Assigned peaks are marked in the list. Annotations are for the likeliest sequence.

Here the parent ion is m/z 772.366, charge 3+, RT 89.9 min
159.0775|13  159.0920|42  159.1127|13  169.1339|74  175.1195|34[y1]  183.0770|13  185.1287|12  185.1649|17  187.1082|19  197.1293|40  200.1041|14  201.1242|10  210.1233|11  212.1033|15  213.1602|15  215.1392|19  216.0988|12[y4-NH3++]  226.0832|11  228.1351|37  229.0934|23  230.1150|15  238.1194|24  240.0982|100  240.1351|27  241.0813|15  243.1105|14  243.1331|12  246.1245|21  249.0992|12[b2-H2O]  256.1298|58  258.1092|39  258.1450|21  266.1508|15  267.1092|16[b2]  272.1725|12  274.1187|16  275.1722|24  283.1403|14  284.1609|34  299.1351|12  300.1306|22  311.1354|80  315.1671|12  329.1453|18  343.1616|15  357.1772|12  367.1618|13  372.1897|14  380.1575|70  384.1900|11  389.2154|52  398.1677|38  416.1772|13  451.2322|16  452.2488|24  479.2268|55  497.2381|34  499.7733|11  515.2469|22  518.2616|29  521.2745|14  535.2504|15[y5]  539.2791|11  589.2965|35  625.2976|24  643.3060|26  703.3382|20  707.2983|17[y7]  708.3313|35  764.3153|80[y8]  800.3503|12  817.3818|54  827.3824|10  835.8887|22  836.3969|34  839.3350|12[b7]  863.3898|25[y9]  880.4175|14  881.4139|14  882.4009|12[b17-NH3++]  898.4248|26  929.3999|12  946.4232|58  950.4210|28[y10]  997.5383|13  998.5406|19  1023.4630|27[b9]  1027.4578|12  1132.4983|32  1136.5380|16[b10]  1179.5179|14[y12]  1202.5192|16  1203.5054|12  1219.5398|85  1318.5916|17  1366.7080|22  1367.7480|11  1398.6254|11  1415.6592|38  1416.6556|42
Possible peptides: {"EHMPSQELALTQSVGGDSSADR": "90%"}
Modified residues: none | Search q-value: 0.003 | Source protein: N(6)-adenosine-methyltransferase catalytic subunit METTL3 (Mettl3, Q8C3P7) | Residues: 346-367 | Taxon: Mus musculus | Observed mass: 2314.076 Da | Order not shown by the fragments: E1-H2, M3-E7, L8-A9, T11-Q12, G16-D17, S18-D21
Probable second peptide in the scan: EQASVQPGTPVSWENNAENQK/3 at m/z 771.70, with 258.1092: b2, 275.1722: y2, 329.1453: b3, 389.2154: y3, 416.1772: b4, 515.2469: b5, 518.2616: y4, 589.2965: y5, 643.3060: b6, 703.3382: y6, 817.3818: y7, 898.4248: b9, 946.4232: y8, 1132.4983: y9, 1219.5398: y10, 1415.6592: y12

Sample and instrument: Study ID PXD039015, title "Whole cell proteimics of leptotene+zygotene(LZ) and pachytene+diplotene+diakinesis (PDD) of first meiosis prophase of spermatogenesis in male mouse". Source organism: Mus musculus. Digestion of the proteins employed trypsin. The measurements used Q Exactive Plus as the mass spectrometer and HCD for fragmentation.